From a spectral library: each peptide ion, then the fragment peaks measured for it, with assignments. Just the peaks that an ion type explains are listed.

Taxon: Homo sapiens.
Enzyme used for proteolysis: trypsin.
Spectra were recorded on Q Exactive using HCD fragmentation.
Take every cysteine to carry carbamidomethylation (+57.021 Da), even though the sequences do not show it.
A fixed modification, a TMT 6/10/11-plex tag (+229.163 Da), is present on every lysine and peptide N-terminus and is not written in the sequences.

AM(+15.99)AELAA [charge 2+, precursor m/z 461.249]
(102.055,47) (immonium E)
(161.092,46) (y2)
(230.170,20) (cleaved tag)
(273.212,7) (a1)
(301.207,28) (b1)
(384.244,13) (b2-CH4SO)
(448.242,49) (b2)
(455.281,22) (b3-CH4SO)
(491.284,20) (a3)
(519.279,56) (b3)
(584.323,81) (b4-CH4SO)
(620.326,21) (a4)
(648.321,100) (b4)
(697.407,12) (b5-CH4SO)
(733.411,6) (a5)
(761.405,12) (b5)
Estimated probability: 0.95

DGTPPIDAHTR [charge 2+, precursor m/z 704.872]
(110.072,63) (immonium H)
(112.087,6) (immonium R-NH3)
(157.109,2) (y1-H2O)
(158.093,6) (y1-NH3)
(175.119,38) (y1)
(181.108,5) (int. AH-CO)
(195.113,2) (int. PP)
(209.103,23) (int. AH)
(221.103,2) (int. HT-H2O)
(230.170,27) (cleaved tag)
(239.114,7) (int. HT)
(259.140,7) (y2-NH3)
(276.167,11) (y2)
(292.140,3) (int. AHT-H2O)
(308.197,4) (int. PPI)
(310.151,6) (int. AHT)
(324.130,3) (int. DAH)
(326.171,6) (int. PID)
(345.197,32) (b1)
(374.223,5) (a2)
(396.199,7) (y3-NH3)
(402.218,22) (b2)
(405.216,3) (y7++)
(413.225,5) (y3)
(423.224,27) (int. PPID)
(453.744,3) (y8++)
(466.253,4) (y4-H2O)
(467.236,8) (y4-NH3)
(475.271,39) (a3)
(484.263,100) (y4)
(494.262,5) (int. PPIDA)
(503.266,46) (b3)
(567.295,2) (b9++)
(582.263,4) (y5-NH3)
(582.309,3) (b4-H2O)
(599.289,4) (y5)
(600.323,2) (b4)
(617.820,2) (b10++)
(631.320,3) (int. PPIDAH)
(695.868,5) (prec-H2O++)
(696.367,5) (prec-H2O++ 13C)
(809.425,8) (y7)
(888.466,2) (y8-H2O)
(889.454,5) (y8-NH3)
(906.479,26) (y8)
(925.483,26) (b7)
(996.519,13) (b8)
(1007.526,2) (y9)
(1046.538,2) (y10-H2O)
(1064.549,16) (y10)
Estimated probability: 0.99

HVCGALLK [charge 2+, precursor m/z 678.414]
(110.071,26) (immonium H)
(230.170,100) (cleaved tag)
(289.096,3) (int. CGA)
(339.234,11) (a1)
(367.229,30) (b1)
(376.275,24) (y1)
(402.180,2) (int. CGAL)
(438.301,4) (a2)
(466.298,9) (b2)
(489.359,8) (y2)
(598.332,2) (a3)
(602.443,5) (y3)
(626.329,2) (b3)
(683.350,2) (b4)
(726.389,4) (a5)
(730.501,6) (y5)
(754.384,6) (b5)
(839.472,2) (a6)
(867.468,5) (b6)
(890.532,8) (y6)
(980.556,3) (b7)
(989.601,8) (y7)
Estimated probability: 0.99

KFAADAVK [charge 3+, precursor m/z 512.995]
(120.081,13) (immonium F)
(230.170,100) (cleaved tag)
(294.218,7) (b1++)
(367.751,7) (b2++)
(376.276,33) (y1)
(403.270,10) (b3++)
(438.791,2) (b4++)
(475.345,9) (y2)
(496.302,30) (b5++)
(531.821,8) (b6++)
(546.382,16) (y3)
(581.354,2) (b7++)
(587.428,3) (b1)
(661.408,4) (y4)
(732.446,4) (y5)
(803.483,2) (y6)
(950.551,3) (y7)
(991.597,5) (b5)
(1062.638,2) (b6)
Estimated probability: 0.99

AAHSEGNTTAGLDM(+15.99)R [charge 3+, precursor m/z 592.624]
(102.055,7) (immonium E)
(110.072,100) (immonium H)
(112.087,16) (immonium R-NH3)
(157.108,6) (y1-H2O)
(158.092,21) (y1-NH3)
(175.119,71) (y1)
(230.170,84) (cleaved tag)
(255.155,46) (b3++)
(258.156,82) (y2-CH4SO)
(273.212,7) (a1)
(274.103,6) (int. SEG)
(289.666,28) (b4-H2O++)
(298.671,31) (b4++)
(301.207,23) (b1)
(322.154,18) (y2)
(344.249,13) (a2)
(354.188,19) (b5-H2O++)
(363.193,14) (b5++)
(372.244,67) (b2)
(382.697,9) (b6-H2O++)
(391.703,17) (b6++)
(448.724,15) (b7++)
(481.308,17) (a3)
(490.245,9) (b8-H2O++)
(509.304,28) (b3)
(543.289,21) (y5-CH4SO)
(596.335,7) (b4)
(607.286,8) (y5)
(614.326,25) (y6-CH4SO)
(678.324,7) (y6)
(715.374,16) (y7-CH4SO)
(725.377,7) (b5)
(782.398,6) (b6)
(816.419,8) (y8-CH4SO)
(896.443,6) (b7)
Estimated probability: 0.99

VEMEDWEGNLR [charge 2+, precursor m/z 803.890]
(102.055,9) (immonium E)
(112.087,7) (immonium R-NH3)
(157.108,3) (y1-H2O)
(158.092,14) (y1-NH3)
(159.092,33) (immonium W)
(172.072,7) (int. GN)
(175.119,53) (y1)
(200.139,5) (int. NL-CO)
(228.134,1) (int. NL)
(230.170,100) (cleaved tag)
(233.095,1) (int. EM-CO)
(243.079,1) (int. EM-H2O)
(245.076,3) (int. ED)
(261.090,2) (int. EM)
(271.176,11) (y2-NH3)
(274.118,3) (int. DW-CO)
(283.104,3) (int. EGN-H2O)
(285.155,2) (int. GNL)
(288.203,10) (y2)
(301.114,4) (int. EGN)
(301.243,34) (a1)
(302.114,3) (int. DW)
(316.129,5) (int. WE)
(329.238,28) (b1)
(376.117,3) (int. MED)
(385.218,5) (y3-NH3)
(402.247,1) (y3)
(430.286,10) (a2)
(431.156,1) (int. EDW)
(442.240,5) (y4-NH3)
(458.281,32) (b2)
(459.265,39) (y4)
(505.158,1) (int. EMED)
(561.328,5) (a3)
(588.310,4) (y5)
(589.321,13) (b3)
(690.371,4) (a4)
(718.363,16) (b4)
(757.365,4) (y6-NH3)
(774.388,64) (y6)
(795.384,4) (prec-NH3++)
(815.380,3) (b5-H2O)
(833.390,63) (b5)
(872.389,1) (y7-NH3)
(889.414,8) (y7)
(991.476,4) (a6)
(1018.457,4) (y8)
(1019.464,13) (b6)
(1148.513,8) (b7)
(1149.505,13) (y9)
(1205.533,3) (b8)
(1260.528,3) (y10-H2O)
(1278.540,8) (y10)
(1319.570,4) (b9)
Estimated probability: 0.99